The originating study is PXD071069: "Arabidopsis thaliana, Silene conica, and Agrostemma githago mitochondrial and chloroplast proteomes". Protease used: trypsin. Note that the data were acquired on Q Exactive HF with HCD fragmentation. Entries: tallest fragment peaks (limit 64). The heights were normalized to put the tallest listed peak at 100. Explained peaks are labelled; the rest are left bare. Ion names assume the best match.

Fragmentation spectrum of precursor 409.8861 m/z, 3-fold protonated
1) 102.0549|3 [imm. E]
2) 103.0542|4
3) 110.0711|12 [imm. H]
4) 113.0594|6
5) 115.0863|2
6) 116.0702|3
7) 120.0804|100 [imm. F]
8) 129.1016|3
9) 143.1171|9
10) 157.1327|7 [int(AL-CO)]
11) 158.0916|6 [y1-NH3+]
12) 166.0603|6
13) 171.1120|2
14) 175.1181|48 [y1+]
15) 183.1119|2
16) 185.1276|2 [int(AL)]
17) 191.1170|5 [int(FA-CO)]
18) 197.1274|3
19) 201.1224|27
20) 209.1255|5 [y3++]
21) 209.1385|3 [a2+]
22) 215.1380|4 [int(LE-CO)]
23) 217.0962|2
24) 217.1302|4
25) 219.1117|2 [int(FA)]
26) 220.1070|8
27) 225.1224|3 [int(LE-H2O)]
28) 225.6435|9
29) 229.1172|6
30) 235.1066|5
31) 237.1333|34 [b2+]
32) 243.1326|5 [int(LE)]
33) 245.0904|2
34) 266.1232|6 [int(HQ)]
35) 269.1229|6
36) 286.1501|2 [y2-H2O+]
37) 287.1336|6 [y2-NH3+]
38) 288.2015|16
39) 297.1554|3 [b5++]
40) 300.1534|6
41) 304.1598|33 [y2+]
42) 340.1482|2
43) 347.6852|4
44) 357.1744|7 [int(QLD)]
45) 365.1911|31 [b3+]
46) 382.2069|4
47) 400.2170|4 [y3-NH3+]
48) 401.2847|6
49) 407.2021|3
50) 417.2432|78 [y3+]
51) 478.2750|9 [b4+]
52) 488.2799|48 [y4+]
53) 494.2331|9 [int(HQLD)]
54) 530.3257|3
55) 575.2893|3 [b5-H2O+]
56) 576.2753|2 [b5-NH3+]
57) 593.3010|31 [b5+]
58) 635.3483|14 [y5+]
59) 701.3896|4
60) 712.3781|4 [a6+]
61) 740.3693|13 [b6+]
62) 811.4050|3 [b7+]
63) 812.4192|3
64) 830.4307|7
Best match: VHQLDFALER
Estimated probability: 99%
Runners-up: none close
Chemical formula: C55H86N16O16
Calculated mass: 1226.6408 Da
Precursor error: -3.5 ppm
Explained intensity: 76%
Backbone bonds with an ion: 8 of 9
Apparently also in the isolation window: DLAVEGNEIIR, charge 3, m/z 410.22; its peaks: b2+ 229.1172, y2+ 288.2015, b3+ 300.1534, y3+ 401.2847, y4+ 530.3257, y6+ 701.3896, y7+ 830.4307